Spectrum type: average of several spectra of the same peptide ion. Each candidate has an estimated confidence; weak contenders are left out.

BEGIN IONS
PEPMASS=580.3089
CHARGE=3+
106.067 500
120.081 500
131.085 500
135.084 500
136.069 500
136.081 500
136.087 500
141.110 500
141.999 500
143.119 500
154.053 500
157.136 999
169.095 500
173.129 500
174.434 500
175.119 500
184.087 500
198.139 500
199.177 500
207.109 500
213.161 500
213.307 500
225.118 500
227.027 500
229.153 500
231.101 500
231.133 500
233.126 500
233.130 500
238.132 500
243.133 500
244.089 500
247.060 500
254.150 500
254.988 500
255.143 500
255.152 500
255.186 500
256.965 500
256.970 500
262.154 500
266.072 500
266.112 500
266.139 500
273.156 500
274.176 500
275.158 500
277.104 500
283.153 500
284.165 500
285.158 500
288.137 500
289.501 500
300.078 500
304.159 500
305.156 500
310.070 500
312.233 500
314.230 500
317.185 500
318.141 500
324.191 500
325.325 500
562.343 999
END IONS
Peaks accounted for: y1 175.12; b2 169.10; y2-NH3 305.16; Imm-F 120.08
Ranking:
1) APVPSPASSGEGPVLAFR	weak

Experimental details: The sample material stems from Zea mays. Fragmentation mode: CID.